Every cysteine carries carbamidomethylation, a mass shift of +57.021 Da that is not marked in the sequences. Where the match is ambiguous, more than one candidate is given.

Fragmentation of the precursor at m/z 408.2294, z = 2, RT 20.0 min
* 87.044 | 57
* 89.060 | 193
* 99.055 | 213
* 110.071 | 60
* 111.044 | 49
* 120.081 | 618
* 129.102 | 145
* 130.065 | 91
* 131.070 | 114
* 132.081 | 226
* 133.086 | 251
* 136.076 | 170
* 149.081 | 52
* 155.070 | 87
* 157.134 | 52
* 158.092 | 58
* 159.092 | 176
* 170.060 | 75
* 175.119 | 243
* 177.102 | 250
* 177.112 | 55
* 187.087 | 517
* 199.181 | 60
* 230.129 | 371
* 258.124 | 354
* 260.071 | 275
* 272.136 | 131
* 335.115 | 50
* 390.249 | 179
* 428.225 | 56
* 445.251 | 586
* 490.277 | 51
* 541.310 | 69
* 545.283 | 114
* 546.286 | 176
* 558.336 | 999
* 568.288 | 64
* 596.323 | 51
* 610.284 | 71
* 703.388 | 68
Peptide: AWLGVNR
Reliability: 98%
Modifications: none
Mass error: -0.9 ppm
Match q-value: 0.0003
Neutral mass: 814.444 Da
Order not fixed by the main ion series: A1-W2, V5-N6
Marked peaks:
175.119: y1+
445.251: y4+
558.336: y5+
258.124: b2+
428.225: b4+
158.092: y1-NH3+
272.136: y2-NH3+
541.310: y5-NH3+
230.129: a2+
159.092: imm(W)

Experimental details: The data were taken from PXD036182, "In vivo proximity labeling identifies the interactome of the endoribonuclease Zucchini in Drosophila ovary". The biological material was derived from Drosophila melanogaster. TurboID proximity labeling in Drosophila ovaries was used to map the proximal proteome of the piRNA biogenesis endoribonuclease Zucchini (Zuc). Biotinylated peptides from ovaries expressing Zuc-TurboID were compared with a control TurboID construct, here a nuclear export signal (NES) TurboID. The sample: material: ovary; extract: streptavidin-enriched biotinylated peptides. Peptides were produced with trypsin as the protease. Precursors were fragmented using HCD; instrument: Orbitrap Eclipse.